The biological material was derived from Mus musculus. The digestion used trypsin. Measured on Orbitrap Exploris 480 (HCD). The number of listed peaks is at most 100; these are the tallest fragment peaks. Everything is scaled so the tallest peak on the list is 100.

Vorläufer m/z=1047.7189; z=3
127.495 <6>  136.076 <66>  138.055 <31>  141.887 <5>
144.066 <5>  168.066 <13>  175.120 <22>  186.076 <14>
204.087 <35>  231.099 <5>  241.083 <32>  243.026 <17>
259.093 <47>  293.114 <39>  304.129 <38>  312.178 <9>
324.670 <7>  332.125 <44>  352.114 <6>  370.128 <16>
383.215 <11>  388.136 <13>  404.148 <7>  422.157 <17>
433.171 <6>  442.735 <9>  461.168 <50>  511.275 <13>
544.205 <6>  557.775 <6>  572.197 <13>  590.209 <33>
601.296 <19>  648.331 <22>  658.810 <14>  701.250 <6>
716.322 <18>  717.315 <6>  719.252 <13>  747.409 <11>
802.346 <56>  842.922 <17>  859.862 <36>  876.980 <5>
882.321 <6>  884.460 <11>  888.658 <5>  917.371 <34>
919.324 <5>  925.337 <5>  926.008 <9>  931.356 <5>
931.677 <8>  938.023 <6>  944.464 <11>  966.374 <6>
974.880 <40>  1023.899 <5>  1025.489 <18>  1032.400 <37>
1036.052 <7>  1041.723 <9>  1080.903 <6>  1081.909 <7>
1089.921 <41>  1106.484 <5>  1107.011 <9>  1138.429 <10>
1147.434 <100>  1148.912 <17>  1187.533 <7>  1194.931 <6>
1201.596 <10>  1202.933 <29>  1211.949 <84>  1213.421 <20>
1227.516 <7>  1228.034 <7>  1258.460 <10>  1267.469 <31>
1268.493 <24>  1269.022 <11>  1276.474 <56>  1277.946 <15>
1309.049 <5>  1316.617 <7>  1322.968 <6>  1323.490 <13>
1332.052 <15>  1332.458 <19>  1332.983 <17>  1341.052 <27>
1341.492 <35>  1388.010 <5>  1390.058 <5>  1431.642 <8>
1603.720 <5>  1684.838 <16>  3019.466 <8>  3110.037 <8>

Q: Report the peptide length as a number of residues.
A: 27 residues long.

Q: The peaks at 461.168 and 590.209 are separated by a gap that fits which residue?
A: The residue mass of glutamate (E) is 129.043, which matches the gap of 129.041.

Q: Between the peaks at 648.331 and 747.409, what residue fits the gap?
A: The residue matching the gap of 99.078 is valine (V), residue mass 99.068.

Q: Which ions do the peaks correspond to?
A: 175.120 y1; 312.178 y2; 383.215 y3; 511.275 y4; 648.331 y5; 324.670 y5(2+); 747.409 y6; 884.460 y7; 442.735 y7(2+); 557.775 y9(2+); 1201.596 y10; 601.296 y10(2+); 1316.617 y11; 658.810 y11(2+); 1431.642 y12; 716.322 y12(2+); 802.346 y14(2+); 859.862 y15(2+); 917.371 y16(2+); 974.880 y17(2+); 1032.400 y18(2+); 1089.921 y19(2+); 1147.434 y20(2+); 1211.949 y21(2+); 1276.474 y22(2+); 332.125 b3; 461.168 b4; 590.209 b5; 719.252 b6; 966.374 y17-17(2+); 1023.899 y18-17(2+); 1080.903 y19-18(2+); 1138.429 y20-18(2+); 1202.933 y21-18(2+); 1267.469 y22-18(2+); 572.197 b5-18; 701.250 b6-18; 304.129 a3; 433.171 a4; 1041.723 p-18(3+); 231.099 internal-TE; 241.083 internal-EE-18; 259.093 internal-EE; 293.114 internal-YE; 370.128 internal-EEE-18; 388.136 internal-EEE; 404.148 internal-YEE-18; 422.157 internal-YEE; 136.076 immonium Y

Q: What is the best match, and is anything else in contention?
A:
1. (pyro)-QGYEEEEDDDDDDGDDDSTEHVHQAHR [99%]

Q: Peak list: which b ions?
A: b3, b4, b5 and b6.

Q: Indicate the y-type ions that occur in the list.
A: y1, y2, y3, y4, y5, y6, y7, y9, y10, y11, y12, y14, y15, y16, y17, y18, y19, y20, y21 and y22.

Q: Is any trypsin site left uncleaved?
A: Zero.